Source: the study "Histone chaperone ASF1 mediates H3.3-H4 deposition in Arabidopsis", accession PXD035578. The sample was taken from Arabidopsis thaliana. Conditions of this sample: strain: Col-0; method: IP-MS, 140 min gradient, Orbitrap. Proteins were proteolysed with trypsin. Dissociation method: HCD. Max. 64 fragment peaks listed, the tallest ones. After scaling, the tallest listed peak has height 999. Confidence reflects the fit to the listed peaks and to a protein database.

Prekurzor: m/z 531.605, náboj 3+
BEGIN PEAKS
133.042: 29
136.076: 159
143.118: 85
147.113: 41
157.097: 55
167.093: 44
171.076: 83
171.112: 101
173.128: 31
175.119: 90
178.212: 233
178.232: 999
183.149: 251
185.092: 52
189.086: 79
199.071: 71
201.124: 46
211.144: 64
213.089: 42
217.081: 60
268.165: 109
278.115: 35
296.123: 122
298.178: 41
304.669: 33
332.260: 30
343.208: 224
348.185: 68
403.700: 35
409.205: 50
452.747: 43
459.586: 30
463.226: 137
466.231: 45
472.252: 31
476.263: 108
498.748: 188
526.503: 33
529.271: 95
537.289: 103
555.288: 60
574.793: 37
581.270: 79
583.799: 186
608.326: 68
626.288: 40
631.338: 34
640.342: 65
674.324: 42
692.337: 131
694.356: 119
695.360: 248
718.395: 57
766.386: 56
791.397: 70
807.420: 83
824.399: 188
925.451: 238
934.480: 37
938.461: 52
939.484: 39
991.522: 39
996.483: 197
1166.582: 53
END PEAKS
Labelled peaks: 183.149 = internal PL-28; 695.360 = y6; 925.451 = y8; 343.208 = y3; 996.483 = y9; 498.748 = y9^2+; 824.399 = y7; 583.799 = y11^2+; 463.226 = y8^2+; 296.123 = b3-18; 268.165 = internal PLG; 537.289 = y4; 171.112 = internal LG; 175.119 = y1; 143.118 = internal LG-28; 189.086 = a2; 199.071 = b2-18; 348.185 = y6^2+; 608.326 = y5; 640.342 = y12^2+; 211.144 = internal PL; 555.288 = y10^2+; 217.081 = b2; 157.097 = internal SP-28; 1166.582 = y11; 185.092 = internal SP; 409.205 = b4-18; 466.231 = b5-18; 674.324 = b13^2+; 298.178 = internal SPL; 574.793 = y11-18^2+; 403.700 = y7-18^2+; 631.338 = y12-18^2+; 304.669 = y5^2+
Candidate: ESPLGLATESAH[+57.0215]PAR - 0.90
Molecular formula: C67H109N21O24 | Calculated monoisotopic mass: 1591.7954 Da | Matched intensity: 54% | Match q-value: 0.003 | Observed mass: 1591.793 Da